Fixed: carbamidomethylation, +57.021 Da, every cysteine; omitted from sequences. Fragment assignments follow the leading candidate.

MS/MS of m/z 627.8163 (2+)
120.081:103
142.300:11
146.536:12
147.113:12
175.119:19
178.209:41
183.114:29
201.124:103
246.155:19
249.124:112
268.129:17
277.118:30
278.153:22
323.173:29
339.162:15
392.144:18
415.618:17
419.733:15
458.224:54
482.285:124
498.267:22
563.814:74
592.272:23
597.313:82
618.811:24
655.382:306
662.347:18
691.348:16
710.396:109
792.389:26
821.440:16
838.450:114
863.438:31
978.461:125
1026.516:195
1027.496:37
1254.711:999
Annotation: 175.119: y1 +R, 246.155: y2 +A, 482.285: y4 +HV, 597.313: y5 +D, 710.396: y6 +L, 838.450: y7 +Q, 419.733: y7^2+, 1026.516: y9 +GM, 821.440: y7-NH3, 268.129: b3-H2O, 201.124: a2, 618.811: precursor-H2O^2+
Match: EVGMQLDHVAR (confident)
Molecular formula: C52H87N17O17S
Mass error: -0.5 ppm
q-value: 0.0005
From protein: Atlastin-like (LOC113504945, A0A7E5WSI4)
Residues: 487-497
Protein's organism: Trichoplusia ni
Measured neutral mass: 1253.618 Da
Residues whose order the peaks leave open: E1-V2, G3-M4, H8-V9

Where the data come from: The study covers Spodoptera frugiperda and Trichoplusia ni. Conditions of this sample: strain: High Five; material: cells; extract: tryptic peptides, high pH reversed-phase prefractionated; method: MaxQuant Andromeda peak list, HCD FTMS. Enzyme: trypsin. The peak lists were processed by MaxQuant, which moves fragments of known charge to their 1+ m/z.